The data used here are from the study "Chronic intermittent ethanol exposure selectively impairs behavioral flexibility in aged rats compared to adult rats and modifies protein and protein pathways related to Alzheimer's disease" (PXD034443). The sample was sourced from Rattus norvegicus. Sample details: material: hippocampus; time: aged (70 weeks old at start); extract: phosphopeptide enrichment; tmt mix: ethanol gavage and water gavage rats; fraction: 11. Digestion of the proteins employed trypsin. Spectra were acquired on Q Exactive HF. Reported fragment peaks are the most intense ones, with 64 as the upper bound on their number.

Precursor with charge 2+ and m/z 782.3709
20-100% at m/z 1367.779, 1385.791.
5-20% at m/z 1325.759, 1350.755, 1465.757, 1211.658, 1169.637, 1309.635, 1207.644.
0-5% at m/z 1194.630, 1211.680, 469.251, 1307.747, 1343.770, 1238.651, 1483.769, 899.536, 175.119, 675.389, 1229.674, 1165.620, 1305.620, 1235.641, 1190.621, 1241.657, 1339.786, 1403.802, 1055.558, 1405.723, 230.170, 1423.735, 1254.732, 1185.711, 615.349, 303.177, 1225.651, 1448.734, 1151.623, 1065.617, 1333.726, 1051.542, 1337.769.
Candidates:
* [+42.0106]-AS[+79.9663]QK[+304.2071]RPS[+79.9663]QR (confidence 90%)
Molecular formula: C52[13C]7H105N19[15N]2O24P2
Calculated monoisotopic mass: 1562.7292 Da
Intensity explained: 5%
Cleavages seen: 2 of 8
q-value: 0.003
From protein: Myelin basic protein (Mbp, P02688)
Species: Rattus norvegicus
Peak annotations: y1+ (175.119), y2+ (303.177), y4-H3PO4+ (469.251), b5-H3PO4+ (899.536), y7-H3PO4+ (1185.711)